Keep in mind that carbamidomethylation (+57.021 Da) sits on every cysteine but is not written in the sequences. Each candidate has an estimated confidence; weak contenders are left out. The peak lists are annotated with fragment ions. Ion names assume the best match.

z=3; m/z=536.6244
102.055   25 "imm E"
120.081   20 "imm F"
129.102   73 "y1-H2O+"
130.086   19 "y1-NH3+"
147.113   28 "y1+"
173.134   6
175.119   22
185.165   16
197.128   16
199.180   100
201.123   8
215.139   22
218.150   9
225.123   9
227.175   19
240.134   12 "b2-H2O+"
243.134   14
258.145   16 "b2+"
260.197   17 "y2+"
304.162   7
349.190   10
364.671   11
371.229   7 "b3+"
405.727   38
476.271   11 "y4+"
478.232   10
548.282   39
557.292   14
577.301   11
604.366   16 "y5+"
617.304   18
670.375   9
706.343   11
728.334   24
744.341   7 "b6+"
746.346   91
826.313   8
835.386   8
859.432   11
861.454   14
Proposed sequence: KELEEDFIKSELK (prob. 99%)
Mods: none
Theoretical neutral mass: 1606.8454 Da
Bond coverage: 7 of 12
Protein match: Coactosin-like protein (COTL1, Q14019)
Protein positions: 118-130
Organism: Homo sapiens
Precursor neutral mass: 1606.851 Da
Order taken from the database: K1-E2, E4-D6, F7-I8, S10-E11

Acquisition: The sample was obtained from Homo sapiens. Conditions of this sample: strain: VCaP; material: prostate cancer cell line. Digestion was done with trypsin. Mass spectrometer: Q Exactive Plus. Fragmentation method: HCD.